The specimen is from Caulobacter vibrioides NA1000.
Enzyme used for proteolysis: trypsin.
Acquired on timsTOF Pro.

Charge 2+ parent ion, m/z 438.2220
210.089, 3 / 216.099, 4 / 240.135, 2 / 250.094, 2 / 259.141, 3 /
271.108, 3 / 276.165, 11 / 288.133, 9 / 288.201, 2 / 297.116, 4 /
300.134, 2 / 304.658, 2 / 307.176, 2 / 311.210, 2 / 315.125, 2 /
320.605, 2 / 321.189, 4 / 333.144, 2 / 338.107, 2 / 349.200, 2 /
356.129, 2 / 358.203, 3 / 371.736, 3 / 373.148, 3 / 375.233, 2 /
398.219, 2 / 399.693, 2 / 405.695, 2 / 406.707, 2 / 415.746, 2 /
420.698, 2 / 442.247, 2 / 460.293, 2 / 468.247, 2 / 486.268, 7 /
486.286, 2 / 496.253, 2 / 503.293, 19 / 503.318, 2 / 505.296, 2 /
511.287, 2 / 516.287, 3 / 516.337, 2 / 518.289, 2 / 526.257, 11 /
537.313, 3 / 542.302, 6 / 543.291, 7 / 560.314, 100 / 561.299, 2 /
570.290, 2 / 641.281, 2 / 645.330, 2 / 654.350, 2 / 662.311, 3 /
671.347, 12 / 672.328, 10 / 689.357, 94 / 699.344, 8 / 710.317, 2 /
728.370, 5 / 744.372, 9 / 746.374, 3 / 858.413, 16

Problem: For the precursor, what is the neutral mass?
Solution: Multiplying (m/z − 1.00728) by 2 gives a neutral mass of 874.429 Da.

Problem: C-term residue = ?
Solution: Residue: arginine (R).

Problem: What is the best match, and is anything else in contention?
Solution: WEGQVTR, probability 0.99

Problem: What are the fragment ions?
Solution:
y2-NH3 259.141
y2 276.165
a2 288.133
y3-NH3 358.203
b3 373.148
y3 375.233
y4-NH3 486.268
y4 503.293
y5-H2O 542.302
y5-NH3 543.291
y5 560.314
y6-H2O 671.347
y6-NH3 672.328
y6 689.357

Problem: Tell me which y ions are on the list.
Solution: y2, y3, y4, y5 and y6.

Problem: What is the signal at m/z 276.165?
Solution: The identity of the m/z 276.165 peak is y2: the last 2 residues (TR), charge 1+.

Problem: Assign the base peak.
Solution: The peak at m/z 560.314 belongs to y5, i.e. the last 5 residues (GQVTR), charge 1+.

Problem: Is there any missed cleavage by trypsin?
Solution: It has none.